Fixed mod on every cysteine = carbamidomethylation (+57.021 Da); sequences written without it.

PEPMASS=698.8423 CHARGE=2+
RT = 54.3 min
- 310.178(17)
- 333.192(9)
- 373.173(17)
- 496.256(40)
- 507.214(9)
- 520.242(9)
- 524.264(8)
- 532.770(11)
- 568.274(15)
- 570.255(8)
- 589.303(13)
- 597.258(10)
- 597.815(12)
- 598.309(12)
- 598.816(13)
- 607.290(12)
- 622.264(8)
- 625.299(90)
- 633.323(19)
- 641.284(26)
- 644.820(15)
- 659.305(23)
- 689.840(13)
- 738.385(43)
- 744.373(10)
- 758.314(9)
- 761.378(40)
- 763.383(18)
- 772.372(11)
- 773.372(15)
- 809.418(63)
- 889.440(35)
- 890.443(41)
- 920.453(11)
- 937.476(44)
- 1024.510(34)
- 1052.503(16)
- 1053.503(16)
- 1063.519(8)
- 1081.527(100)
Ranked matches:
#1 TNIGSDAIEWYK: probable
PTMs: none
Elemental formula: C63H93N15O21
Monoisotopic mass: 1395.6670 Da
Error: +2.1 ppm
Explained intensity: 39%
Residues the ladder does not order: T1-D6, Y11-K12
Interpreted peaks: y2 310.178, internal IGSD 373.173, y3 496.256, b6-H2O 570.255, y4-H2O 607.290, y4 625.299, b7-H2O 641.284, b7 659.305, precursor-H2O++ 689.840, y5 738.385, b8 772.372, y6 809.418

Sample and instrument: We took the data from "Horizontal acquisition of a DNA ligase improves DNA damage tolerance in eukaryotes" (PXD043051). The sample derives from Adineta vaga. Peptides were generated by digestion with trypsin. The mass spectrometer was timsTOF Pro.